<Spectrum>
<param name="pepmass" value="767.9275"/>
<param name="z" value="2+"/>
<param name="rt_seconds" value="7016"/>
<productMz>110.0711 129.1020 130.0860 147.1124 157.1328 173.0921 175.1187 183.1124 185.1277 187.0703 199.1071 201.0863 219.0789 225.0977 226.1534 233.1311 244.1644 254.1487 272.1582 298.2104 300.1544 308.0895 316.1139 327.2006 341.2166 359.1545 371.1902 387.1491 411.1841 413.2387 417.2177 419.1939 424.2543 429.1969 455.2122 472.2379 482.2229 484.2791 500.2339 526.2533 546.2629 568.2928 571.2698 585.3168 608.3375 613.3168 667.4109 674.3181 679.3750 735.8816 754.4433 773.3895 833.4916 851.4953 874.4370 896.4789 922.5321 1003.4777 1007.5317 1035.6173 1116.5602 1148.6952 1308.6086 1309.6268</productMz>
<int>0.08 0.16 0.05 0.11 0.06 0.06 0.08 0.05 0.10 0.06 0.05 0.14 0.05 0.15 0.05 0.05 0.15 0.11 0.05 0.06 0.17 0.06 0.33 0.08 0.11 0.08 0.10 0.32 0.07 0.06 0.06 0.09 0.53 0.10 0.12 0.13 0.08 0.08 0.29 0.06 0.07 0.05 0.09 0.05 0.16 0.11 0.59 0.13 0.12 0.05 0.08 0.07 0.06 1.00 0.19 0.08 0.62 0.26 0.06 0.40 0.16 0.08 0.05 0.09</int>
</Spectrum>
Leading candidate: AEDALLAPSPPTKPK
Posterior probability: 0.99
Molecular formula: C69H115N17O22
Error: +0.1 ppm
Cleavages seen: 10 of 14
Order not fixed by the main ion series: A1-E2, P10-K13
Matched peaks: 147.1124: y1, 244.1644: y2, 667.4109: y6, 754.4433: y7, 851.4953: y8, 922.5321: y9, 1035.6173: y10, 1148.6952: y11, 201.0863: b2, 316.1139: b3, 387.1491: b4, 500.2339: b5, 613.3168: b6, 129.1020: y1-H2O, 130.0860: y1-NH3, 226.1534: y2-H2O, 833.4916: y8-H2O, 482.2229: b5-H2O, 173.0921: a2, 359.1545: a4, 472.2379: a5, 157.1328: internal-AL-CO, 185.1277: internal-AL, 187.0703: internal-DA, 199.1071: internal-PT, 298.2104: internal-ALL, 300.1544: internal-DAL, 327.2006: internal-PTK, 413.2387: internal-DALL, 424.2543: internal-PPTK, 429.1969: internal-EDAL, 608.3375: internal-PSPPTK

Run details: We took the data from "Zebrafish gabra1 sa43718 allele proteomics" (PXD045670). Sample species: Danio rerio. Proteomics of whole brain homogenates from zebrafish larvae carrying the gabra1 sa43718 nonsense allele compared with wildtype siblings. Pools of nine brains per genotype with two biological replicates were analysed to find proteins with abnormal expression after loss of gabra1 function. Protease: trypsin. Acquisition instrument: Q Exactive.